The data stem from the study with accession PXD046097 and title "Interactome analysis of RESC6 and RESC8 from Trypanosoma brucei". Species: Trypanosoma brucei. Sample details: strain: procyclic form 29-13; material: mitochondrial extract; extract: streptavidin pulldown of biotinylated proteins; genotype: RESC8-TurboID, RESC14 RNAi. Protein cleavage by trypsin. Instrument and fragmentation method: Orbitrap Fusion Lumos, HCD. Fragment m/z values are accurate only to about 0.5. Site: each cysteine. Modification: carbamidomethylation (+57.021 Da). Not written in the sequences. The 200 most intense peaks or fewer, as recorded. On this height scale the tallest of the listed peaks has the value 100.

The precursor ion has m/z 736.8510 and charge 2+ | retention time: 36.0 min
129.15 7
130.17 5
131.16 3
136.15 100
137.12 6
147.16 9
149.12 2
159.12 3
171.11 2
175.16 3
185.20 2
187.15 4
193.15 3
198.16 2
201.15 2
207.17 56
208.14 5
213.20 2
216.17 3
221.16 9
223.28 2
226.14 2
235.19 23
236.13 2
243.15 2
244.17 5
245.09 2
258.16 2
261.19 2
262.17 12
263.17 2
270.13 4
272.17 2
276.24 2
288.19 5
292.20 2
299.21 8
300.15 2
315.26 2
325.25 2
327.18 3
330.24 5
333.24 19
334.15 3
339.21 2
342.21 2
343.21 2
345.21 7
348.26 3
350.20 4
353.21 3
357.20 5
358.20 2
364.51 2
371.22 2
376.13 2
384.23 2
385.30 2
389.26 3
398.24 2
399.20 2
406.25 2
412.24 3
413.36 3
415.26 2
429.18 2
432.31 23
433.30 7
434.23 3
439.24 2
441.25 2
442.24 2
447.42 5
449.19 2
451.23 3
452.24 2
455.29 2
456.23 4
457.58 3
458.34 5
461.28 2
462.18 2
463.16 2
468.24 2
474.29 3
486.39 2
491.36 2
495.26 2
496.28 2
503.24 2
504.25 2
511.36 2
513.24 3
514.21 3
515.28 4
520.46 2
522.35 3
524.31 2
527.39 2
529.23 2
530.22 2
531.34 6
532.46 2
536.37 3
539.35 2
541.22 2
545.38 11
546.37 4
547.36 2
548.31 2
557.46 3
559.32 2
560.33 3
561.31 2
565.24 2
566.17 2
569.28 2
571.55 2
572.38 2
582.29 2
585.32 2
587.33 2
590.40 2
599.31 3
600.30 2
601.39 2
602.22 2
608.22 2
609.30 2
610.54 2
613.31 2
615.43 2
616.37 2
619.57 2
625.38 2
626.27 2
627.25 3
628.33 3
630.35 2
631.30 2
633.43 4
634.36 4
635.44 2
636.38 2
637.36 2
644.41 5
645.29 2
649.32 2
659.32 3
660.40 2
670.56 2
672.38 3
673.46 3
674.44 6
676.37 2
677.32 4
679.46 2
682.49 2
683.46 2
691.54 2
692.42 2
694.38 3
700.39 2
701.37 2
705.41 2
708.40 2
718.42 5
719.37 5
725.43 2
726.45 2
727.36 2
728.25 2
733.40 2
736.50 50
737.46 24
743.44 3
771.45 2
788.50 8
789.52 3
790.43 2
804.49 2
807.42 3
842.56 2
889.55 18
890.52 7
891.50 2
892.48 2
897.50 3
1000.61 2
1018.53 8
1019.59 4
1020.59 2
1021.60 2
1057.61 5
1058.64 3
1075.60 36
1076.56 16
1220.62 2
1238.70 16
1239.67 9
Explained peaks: 129.15 y1-H2O; 136.15 imm. Y; 147.16 y1; 207.17 a2; 235.19 b2; 244.17 y2-H2O; 262.17 y2; 315.26 y3-H2O; 333.24 y3; 398.24 b3; 432.31 y4; 433.30 y4 isotope; 455.29 b4; 545.38 y5; 546.37 y5 isotope; 674.44 y6; 788.50 y7; 789.52 y7 isotope; 889.55 y8; 890.52 y8 isotope; 1018.53 y9; 1019.59 y9 isotope; 1057.61 y10-H2O; 1075.60 y10; 1076.56 y10 isotope; 1238.70 y11; 1239.67 y11 isotope
Interpretation: AYYGETNEIVADK (0.99)
Monoisotopic mass: 1471.6831 Da | Mass error: +3.0 ppm | Bonds covered: 11 of 12 | Protein match: Triosephosphate isomerase, glycosomal (P04789) | Residues: 100-112 | Taxon: Trypanosoma brucei | Neutral mass: 1471.687 Da